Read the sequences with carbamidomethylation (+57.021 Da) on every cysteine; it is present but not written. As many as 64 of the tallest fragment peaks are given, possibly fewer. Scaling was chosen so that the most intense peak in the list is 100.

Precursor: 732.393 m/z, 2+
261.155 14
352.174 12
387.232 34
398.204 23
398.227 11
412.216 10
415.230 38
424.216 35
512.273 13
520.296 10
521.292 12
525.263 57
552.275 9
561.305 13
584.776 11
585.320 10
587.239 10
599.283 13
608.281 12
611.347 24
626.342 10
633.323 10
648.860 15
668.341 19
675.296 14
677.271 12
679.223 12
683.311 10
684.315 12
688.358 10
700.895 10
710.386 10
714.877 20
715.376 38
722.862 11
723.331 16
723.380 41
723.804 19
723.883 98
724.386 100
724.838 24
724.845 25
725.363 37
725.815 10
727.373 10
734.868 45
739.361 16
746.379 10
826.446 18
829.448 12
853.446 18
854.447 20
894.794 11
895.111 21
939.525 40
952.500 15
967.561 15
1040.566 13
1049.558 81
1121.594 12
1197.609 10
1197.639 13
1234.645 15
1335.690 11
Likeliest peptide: KTNAPVNTITYNK (prob. 0.99)
Modifications: none | Elemental formula: C64H106N18O21 | Matched intensity: 53% | Backbone bonds with an ion: 9 of 12 | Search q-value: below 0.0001 | From protein: RNA polymerase Rpb6 (BB050_04289, A0A1G5GU61) | Location: 5-17 | Order not shown by the fragments: N3-A4, N7-T8, N12-K13
Assigned peaks: 261.155 is y2; 424.216 is y3; 525.263 is y4; 853.446 is y7; 952.500 is y8; 1049.558 is y9; 1234.645 is y11; 1335.690 is y12; 668.341 is y12++; 415.230 is b4; 512.273 is b5; 611.347 is b6; 826.446 is b8; 939.525 is b9; 1040.566 is b10; 398.204 is b4-NH3; 387.232 is a4; 723.380 is prec-H2O++; 723.883 is prec-NH3++; 412.216 is int PVNT; 724.386 is prec-NH3++ 13C

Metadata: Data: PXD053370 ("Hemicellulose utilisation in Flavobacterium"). Biological source: Flavobacterium sp. F52. Conditions of this sample: strain: DSM2064 (UW101); material: whole cells; medium: minimal A medium with glucose. The protease here was trypsin. Source instrument: Orbitrap Fusion.